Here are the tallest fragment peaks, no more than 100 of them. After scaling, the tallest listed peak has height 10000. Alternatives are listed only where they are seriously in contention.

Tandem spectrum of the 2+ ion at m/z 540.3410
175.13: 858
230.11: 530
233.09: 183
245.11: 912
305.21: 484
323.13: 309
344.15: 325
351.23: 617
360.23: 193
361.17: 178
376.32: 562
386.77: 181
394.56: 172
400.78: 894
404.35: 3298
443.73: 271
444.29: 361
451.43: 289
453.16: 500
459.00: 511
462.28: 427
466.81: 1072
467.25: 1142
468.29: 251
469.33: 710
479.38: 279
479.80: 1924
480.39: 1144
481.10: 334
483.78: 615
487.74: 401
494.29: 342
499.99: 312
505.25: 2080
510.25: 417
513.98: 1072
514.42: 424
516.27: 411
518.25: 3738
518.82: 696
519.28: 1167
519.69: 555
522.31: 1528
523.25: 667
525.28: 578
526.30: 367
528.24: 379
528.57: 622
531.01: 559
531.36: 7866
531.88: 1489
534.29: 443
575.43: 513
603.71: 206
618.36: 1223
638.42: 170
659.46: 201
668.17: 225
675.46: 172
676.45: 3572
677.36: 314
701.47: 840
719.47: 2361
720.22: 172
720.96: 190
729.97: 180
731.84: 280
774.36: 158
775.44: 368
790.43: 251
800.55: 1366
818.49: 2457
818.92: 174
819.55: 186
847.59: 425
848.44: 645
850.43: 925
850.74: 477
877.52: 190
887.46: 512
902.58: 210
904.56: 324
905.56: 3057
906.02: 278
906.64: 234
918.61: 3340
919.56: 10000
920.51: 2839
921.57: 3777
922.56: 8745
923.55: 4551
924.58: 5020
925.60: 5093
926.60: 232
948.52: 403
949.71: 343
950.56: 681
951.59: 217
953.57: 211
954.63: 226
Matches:
#1 [TMTpro]-VTLTVSR	confident
Modifications: a TMTpro tag on the N-terminus
Molecular formula: C41[13C]7H87N11[15N]2O14
Mass error: +0.3 ppm
Protein match: non-specific serine/threonine protein kinase (KY5_2093, A0A291Q5U8)
Location: 452-458
Taxon: Streptomyces formicae
Precursor neutral mass: 1078.667 Da
Stretches of unproven order: none
Annotation: y(1) = 175.13, y(4) = 462.28, y(5) = 575.43, y(6) = 676.45, b(1) = 404.35, b(2) = 505.25, b(3) = 618.36, b(4) = 719.47, b(5) = 818.49, b(6) = 905.56, y(2)-NH3 = 245.11, y(3)-NH3 = 344.15, y(4)-H2O = 444.29, b(4)-H2O = 701.47, b(5)-H2O = 800.55, b(6)-H2O = 887.46, a(1) = 376.32, parent-H2O 2+ = 531.36, y(6) isotope = 677.36

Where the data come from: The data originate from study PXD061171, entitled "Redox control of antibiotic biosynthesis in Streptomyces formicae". Organism: Streptomyces formicae. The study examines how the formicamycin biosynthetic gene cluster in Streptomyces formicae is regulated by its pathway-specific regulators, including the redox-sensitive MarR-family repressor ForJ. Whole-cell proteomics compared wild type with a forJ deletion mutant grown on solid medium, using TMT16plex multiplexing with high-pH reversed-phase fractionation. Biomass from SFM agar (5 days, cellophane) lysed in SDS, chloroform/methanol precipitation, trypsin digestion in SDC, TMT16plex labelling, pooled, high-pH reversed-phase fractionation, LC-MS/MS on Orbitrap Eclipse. The sample: material: whole-cell biomass; medium: SFM agar; time: 5 days growth. Proteolytic enzyme: trypsin. MS/MS on Orbitrap Eclipse, fragmentation by CID. The fragment scans are low resolution (about ±0.5 m/z).